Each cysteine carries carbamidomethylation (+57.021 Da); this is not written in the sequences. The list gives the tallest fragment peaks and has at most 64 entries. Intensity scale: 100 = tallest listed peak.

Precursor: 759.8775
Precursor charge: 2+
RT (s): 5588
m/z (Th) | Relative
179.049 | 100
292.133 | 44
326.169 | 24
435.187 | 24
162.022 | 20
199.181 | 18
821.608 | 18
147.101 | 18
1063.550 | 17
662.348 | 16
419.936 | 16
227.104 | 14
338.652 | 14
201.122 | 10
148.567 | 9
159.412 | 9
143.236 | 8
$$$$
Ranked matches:
1. ATFDPLDGPSIIIC	toss-up
Precursor neutral mass: 1517.740 Da
Labelled peaks:
- y1, 179.049
- y2, 292.133
- int(DPL), 326.169
- b4, 435.187
- int(SI), 201.122

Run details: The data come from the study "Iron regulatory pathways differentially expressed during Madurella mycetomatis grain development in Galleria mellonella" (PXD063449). The sample was taken from Madurella mycetomatis. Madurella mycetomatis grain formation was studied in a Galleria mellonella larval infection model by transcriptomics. Conditions of this sample: strain: MM55; material: mycelia; treatment: iron limitation; time: 7 days; medium: iron-deplete yeast nitrogen base with glucose and glutamine, pH 6.5; extract: SDS lysate, FASP tryptic digest. Proteins were proteolysed with trypsin. Run on Q Exactive, fragmented with HCD.